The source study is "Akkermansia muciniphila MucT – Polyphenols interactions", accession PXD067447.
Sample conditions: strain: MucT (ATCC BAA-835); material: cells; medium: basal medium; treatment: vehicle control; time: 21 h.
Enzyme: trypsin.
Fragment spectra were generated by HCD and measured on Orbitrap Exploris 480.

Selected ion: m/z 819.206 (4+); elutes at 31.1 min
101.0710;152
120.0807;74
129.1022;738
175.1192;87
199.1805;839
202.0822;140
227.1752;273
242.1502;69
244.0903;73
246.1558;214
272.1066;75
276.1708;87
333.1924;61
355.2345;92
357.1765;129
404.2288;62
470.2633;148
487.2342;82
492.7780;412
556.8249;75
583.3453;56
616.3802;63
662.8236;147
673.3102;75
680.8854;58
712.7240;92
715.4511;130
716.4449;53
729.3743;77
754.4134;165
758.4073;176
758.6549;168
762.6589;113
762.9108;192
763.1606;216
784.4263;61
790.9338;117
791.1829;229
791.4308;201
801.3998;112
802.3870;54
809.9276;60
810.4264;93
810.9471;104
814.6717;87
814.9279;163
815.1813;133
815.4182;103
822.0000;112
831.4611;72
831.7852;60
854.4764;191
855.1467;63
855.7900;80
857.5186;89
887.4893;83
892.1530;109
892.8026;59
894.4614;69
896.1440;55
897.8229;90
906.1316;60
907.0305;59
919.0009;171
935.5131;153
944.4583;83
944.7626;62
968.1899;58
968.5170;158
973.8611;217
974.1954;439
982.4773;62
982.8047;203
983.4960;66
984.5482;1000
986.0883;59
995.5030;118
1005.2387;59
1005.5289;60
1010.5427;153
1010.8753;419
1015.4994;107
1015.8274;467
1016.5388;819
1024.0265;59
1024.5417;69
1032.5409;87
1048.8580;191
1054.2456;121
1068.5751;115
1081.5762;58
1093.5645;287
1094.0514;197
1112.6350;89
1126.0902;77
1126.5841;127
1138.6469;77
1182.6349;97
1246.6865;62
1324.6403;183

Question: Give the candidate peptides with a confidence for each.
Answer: IIQDLQAKIDGNKESLFTFKPGDVKLEAR
Assignment confidence: firm

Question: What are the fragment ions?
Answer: {"101.07": "imm. Q", "120.08": "imm. F", "175.12": "y(1)", "199.18": "a(2)", "227.18": "b(2)", "242.15": "internal IQ", "246.16": "y(2)", "276.17": "internal FK", "355.23": "b(3)", "357.18": "internal IQD", "470.26": "b(4)", "492.78": "y(9)(2+)", "556.82": "y(10)(2+)", "583.35": "b(5)", "616.38": "y(5)", "680.89": "y(12)(2+)", "712.72": "y(19)(3+)", "715.45": "y(6)", "754.41": "y(13)(2+)", "762.66": "y(27)(4+)", "762.91": "y(27)(4+) iso1", "763.16": "y(27)(4+) iso2", "790.93": "y(28)(4+)", "791.18": "y(28)(4+) iso1", "791.43": "y(28)(4+) iso2", "810.95": "y(14)(2+)", "831.46": "y(22)(3+)", "854.48": "y(15)(2+)", "855.15": "y(23)(3+)", "887.49": "y(8)", "897.82": "y(24)(3+)", "919.00": "y(16)(2+)", "935.51": "y(25)(3+)", "973.86": "y(26)(3+)", "974.20": "y(26)(3+) iso1", "984.55": "y(9)", "1016.54": "y(27)(3+)", "1054.25": "y(28)(3+)", "1068.58": "y(19)(2+)", "1081.58": "b(19)(2+)", "1112.64": "y(10)", "1126.09": "y(20)(2+)", "1126.58": "y(20)(2+) iso1", "1138.65": "b(10)", "1182.63": "y(21)(2+)", "1246.69": "y(22)(2+)"}